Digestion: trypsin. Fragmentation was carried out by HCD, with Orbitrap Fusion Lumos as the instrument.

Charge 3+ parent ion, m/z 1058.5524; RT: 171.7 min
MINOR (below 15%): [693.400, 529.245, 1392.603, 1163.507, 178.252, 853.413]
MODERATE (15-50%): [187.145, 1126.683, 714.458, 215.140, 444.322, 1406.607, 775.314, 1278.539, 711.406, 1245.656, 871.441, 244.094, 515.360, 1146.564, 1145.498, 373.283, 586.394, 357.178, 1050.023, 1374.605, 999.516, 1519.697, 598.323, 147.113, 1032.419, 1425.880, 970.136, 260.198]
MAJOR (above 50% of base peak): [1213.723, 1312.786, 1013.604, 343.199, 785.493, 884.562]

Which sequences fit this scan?
TIQPGTLC[Carbamidomethyl]MDSSTIDQIVSLEVAQAAALLK
How sure: 99%

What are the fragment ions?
[(1213.723, "y12"), (1312.786, "y13"), (1013.604, "y10"), (343.199, "b3"), (785.493, "y8"), (884.562, "y9"), (187.145, "y3^2"), (1126.683, "y11"), (714.458, "y7"), (215.140, "b2"), (444.322, "y4"), (711.406, "b7"), (871.441, "b8"), (244.094, "internal DQ"), (515.360, "y5"), (373.283, "y3"), (586.394, "y6"), (357.178, "internal IDQ"), (1374.605, "b13-18"), (598.323, "b6"), (147.113, "y1"), (1425.880, "y14"), (260.198, "y2"), (693.400, "b7-18"), (529.245, "internal PGTLC[Carbamidomethyl]"), (1392.603, "b13")]

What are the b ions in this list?
b2, b3, b6, b7, b8 and b13.

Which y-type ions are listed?
y1, y2, y3, y4, y5, y6, y7, y8, y9, y10, y11, y12, y13 and y14.

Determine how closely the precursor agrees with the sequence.
Compared with the calculated m/z (1058.5526), the error amounts to -0.2 ppm.